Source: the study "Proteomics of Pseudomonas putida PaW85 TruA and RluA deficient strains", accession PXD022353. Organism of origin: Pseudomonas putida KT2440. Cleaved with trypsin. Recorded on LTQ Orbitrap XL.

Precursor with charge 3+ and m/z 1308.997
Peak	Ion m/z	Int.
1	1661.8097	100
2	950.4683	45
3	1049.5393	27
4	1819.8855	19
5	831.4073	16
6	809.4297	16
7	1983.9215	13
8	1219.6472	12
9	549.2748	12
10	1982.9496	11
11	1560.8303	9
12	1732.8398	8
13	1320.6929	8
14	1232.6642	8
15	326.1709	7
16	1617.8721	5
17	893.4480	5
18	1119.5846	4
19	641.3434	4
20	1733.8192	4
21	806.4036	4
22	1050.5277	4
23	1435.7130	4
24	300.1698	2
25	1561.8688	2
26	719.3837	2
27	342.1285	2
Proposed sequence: WLVQNPAPNVLQSLGPEVYSAPEDTGIVGSSGLSTWR - secure
Matched intensity: 93% | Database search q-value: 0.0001 | Protein match: Proteinase inhibitor I42 chagasin domain-containing protein (PP_1442, Q88MX6) | Location: 58-94
Annotated peaks:
549.27: y4
719.38: y6
806.40: y7
893.45: y8
950.47: y9
1049.54: y10
1219.65: y12
1320.69: y13
1435.71: y14
1661.81: y16
831.41: y16^2
1732.84: y17
1819.89: y18
1982.95: y19
300.17: b2
641.34: b5
809.43: b7
1119.58: b10
1232.66: b11
1560.83: b14
1617.87: b15
326.17: int(PEV)
342.13: int(PED)